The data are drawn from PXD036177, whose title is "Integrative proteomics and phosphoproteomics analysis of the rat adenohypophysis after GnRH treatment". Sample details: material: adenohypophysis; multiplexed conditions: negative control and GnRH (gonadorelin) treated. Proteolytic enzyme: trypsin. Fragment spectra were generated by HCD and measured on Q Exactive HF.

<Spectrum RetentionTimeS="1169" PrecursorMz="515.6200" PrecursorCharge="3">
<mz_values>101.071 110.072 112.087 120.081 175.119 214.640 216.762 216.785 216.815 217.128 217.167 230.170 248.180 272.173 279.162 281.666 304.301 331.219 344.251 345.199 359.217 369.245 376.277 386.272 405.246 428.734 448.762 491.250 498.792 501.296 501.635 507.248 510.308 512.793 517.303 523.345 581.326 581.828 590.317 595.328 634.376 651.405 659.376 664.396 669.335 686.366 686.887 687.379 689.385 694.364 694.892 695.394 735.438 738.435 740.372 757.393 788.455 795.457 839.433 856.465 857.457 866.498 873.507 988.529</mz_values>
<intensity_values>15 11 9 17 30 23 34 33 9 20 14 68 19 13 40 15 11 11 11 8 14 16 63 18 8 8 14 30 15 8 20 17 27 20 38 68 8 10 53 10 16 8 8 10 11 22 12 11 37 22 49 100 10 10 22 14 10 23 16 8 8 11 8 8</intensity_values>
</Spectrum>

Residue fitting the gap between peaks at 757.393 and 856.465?
Gap: 99.072 | Match: valine (V) | Residue mass: 99.068

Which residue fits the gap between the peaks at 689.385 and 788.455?
Delta = 99.070; match: valine (V) (residue mass 99.068).

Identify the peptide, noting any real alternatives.
(+229.16)-TC(+57.02)VVVAEERPR
Reliability: 99%

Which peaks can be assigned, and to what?
y1+ +R at 175.119, y2+ +P at 272.173, y3++ +R at 214.640, y4++ +E at 279.162, y6+ +AE at 757.393, y7+ +V at 856.465, y7++ at 428.734, b1+ +(+229.16)-T at 331.219, b2+ +C(+57.02) at 491.250, b3+ +V at 590.317, b4+ +V at 689.385, b5+ +V at 788.455, b7+ +AE at 988.529, y5-NH3+ at 669.335, y6-NH3+ at 740.372, y7-NH3+ at 839.433, Imm-R-NH3 at 112.087, tag ion at 230.170